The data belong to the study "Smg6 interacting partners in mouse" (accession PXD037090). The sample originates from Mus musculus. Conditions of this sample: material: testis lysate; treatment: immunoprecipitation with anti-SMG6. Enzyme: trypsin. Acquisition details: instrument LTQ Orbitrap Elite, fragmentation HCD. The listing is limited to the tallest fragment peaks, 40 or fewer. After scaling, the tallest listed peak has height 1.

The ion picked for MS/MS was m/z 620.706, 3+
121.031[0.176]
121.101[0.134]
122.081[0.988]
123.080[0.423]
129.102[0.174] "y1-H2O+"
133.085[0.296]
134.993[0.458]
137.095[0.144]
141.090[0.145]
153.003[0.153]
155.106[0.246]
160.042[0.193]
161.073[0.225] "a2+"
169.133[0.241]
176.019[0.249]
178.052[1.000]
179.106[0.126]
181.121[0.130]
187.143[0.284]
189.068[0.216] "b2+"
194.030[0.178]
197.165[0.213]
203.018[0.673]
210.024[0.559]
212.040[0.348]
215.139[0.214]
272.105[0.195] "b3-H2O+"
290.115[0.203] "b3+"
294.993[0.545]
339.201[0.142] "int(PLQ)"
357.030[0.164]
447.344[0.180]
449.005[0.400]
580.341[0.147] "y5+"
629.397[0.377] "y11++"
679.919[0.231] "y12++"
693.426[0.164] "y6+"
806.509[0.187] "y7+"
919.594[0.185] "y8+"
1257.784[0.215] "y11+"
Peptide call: GMTLVTPLQLLLFASKK, 99%
Formula: C87H150N20O22S
Share of listed intensity explained: 23%
Bond coverage: 8 of 16
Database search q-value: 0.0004
From protein: ATP-dependent RNA helicase A (Dhx9, O70133)
Observed mass: 1859.096 Da
Stretches of unproven order: G1-M2, L4-V5, P7-Q9, F13-K17